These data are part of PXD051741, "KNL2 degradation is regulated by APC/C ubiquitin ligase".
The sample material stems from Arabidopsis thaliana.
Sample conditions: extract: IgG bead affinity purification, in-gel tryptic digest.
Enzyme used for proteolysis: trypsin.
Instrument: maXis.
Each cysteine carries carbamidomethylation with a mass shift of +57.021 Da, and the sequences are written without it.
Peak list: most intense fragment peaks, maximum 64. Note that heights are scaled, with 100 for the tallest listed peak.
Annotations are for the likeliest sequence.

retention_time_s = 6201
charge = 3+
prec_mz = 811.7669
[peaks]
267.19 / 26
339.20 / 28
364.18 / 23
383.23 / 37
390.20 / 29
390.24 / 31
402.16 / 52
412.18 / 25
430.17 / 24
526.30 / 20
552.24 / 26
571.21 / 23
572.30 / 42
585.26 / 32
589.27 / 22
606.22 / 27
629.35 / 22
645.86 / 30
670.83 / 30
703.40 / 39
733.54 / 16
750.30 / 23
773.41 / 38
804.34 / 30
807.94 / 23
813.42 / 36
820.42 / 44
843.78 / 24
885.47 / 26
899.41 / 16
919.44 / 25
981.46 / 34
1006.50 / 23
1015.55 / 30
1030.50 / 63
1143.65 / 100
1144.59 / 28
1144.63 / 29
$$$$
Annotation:
402.16,b5
645.86,y12²⁺
804.34,b9
820.42,y8
899.41,b10-H2O
1030.50,b11
1143.65,y11
Candidate sequences: {"DAAGSSVESLLLFPIIALMSSPSK": "90%"}
Formula: C109H181N25O35S
Calculated mass: 2432.2873 Da
Matched intensity: 28%
Cleavages seen: 6 of 23
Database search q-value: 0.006
Observed mass: 2432.279 Da